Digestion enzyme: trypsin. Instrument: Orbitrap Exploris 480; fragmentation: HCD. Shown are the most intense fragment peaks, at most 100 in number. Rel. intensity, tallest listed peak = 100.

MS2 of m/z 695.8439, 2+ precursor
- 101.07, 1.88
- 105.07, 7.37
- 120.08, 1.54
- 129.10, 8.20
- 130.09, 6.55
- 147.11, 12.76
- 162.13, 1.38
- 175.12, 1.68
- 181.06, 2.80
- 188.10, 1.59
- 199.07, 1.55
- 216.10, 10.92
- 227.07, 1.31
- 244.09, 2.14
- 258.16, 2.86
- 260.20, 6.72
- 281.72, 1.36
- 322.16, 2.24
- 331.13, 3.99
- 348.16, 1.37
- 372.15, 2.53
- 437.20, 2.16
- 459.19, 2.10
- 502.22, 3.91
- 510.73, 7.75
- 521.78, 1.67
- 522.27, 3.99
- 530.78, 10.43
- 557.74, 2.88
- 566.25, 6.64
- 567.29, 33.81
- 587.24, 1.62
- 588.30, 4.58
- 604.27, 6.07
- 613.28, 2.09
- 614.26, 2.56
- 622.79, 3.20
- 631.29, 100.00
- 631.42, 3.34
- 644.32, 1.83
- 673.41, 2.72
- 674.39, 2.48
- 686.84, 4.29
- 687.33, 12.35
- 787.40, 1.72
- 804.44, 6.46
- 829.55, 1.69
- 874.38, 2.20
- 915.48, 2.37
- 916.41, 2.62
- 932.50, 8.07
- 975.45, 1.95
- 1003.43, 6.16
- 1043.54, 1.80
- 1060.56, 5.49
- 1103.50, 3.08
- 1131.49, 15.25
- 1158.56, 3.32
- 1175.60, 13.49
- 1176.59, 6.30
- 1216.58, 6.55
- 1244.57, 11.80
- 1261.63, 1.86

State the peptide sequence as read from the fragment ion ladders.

Precursor: m/z 695.8439; charge: 2+; neutral mass: 1389.673 Da.

Beginning at water plus a proton (19.018), read the y ions from the C-terminus:
y1 147.11: +128.09 = K
y2 260.20: +113.09 = L/I
y 673.41: +413.21 = a gap, not read here
y 804.44: +131.03 = M
y 932.50: +128.06 = Q
y 1060.56: +128.06 = Q
y 1175.60: +115.04 = D
Gap from the last y ion to MH+: 215.08 = a mass that would fit N + T, or Q + S

For the b series, read from the N-terminus and start from a proton (1.007):
b2 216.10: +215.09 = a mass that would fit N + T, or Q + S
b3 331.13: +115.03 = D
b4 459.19: +128.06 = Q
b5 587.24: +128.05 = Q
b7 874.38: +287.14 = a mass that would fit M + R, or T + W
b8 1003.43: +129.05 = E
b9 1131.49: +128.06 = Q
b10 1244.57: +113.08 = L/I
MH+ less water exceeds the last b ion by 128.10, corresponding to K

Joining the ladders at b 874.38 and y 673.41: 156.10 = R

Sequence with mass gaps: [215.09]DQQMREQLK. Read L as L or I.

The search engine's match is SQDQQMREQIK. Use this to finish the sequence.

Gap 215.09 -> SQ (215.091)
Peptide mass: 1389.667 Da (calculated).

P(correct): 99%
Fragment annotation: 101.07 -> imm(Q) | 129.10 -> y1-H2O | 130.09 -> y1-NH3 | 147.11 -> y1 | 188.10 -> a2 | 199.07 -> b2-NH3 | 216.10 -> b2 | 244.09 -> QD internal | 260.20 -> y2 | 331.13 -> b3 | 372.15 -> QDQ internal | 459.19 -> b4 | 502.22 -> b8++ | 521.78 -> y8-H2O++ | 522.27 -> y8-NH3++ | 530.78 -> y8++ | 557.74 -> b9-NH3++ | 566.25 -> b9++ | 587.24 -> b5 | 588.30 -> y9++ | 622.79 -> b10++ | 673.41 -> y5 | 686.84 -> prec-H2O++ | 687.33 -> prec-NH3++ | 804.44 -> y6 | 874.38 -> b7 | 915.48 -> y7-NH3 | 932.50 -> y7 | 1003.43 -> b8 | 1043.54 -> y8-NH3 | 1060.56 -> y8 | 1131.49 -> b9 | 1158.56 -> y9-NH3 | 1175.60 -> y9 | 1216.58 -> a10 | 1244.57 -> b10